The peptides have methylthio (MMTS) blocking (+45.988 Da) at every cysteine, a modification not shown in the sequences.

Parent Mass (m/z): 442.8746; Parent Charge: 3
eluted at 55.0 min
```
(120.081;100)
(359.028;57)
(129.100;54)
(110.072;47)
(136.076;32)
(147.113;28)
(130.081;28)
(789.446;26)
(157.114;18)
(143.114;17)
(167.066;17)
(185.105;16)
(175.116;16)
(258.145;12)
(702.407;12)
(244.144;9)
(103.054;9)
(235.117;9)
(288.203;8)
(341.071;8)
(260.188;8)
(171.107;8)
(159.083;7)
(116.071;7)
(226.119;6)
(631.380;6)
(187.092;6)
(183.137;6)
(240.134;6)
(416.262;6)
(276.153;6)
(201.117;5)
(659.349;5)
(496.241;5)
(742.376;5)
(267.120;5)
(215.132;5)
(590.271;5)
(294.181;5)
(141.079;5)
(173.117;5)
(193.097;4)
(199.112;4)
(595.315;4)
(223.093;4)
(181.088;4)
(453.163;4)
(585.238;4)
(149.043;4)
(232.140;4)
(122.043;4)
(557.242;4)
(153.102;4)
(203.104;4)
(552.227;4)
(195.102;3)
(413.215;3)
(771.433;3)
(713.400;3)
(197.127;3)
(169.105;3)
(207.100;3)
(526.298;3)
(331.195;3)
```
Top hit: FGENHFVGYEK
Certainty: 99%
Modifications: none; Molecular formula: C62H83N15O18; Precursor error: -1.6 ppm; Explained intensity: 42%; Bond coverage: 6 of 10; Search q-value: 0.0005; Order not shown by the fragments: G2-H5, G8-Y9
Fragment annotation:
imm(F)	120.081
y(1)-H2O	129.100
imm(H)	110.072
imm(Y)	136.076
y(1)	147.113
y(2)-H2O	258.145
y(2)	276.153
y(4)	496.241
y(6)	742.376
y(10)++	590.271
y(5)	595.315
b(5)	585.238
a(5)	557.242

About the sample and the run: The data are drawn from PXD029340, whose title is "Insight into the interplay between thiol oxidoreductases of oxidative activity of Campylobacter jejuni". organism=Campylobacter jejuni subsp. jejuni 81116. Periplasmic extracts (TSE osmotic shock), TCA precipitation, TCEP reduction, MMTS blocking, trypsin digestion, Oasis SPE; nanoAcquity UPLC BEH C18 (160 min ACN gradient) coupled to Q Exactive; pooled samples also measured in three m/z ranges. Experimental condition: strain: 81116; genome: CP000814; material: cells; extract: periplasmic proteins (osmotic shock, TCA precipitation); medium: BHI with 5% fetal bovine serum; time: 16-18 h; setting: microaerobic, 37 °C. Enzyme used for proteolysis: trypsin. Instrument = Q Exactive.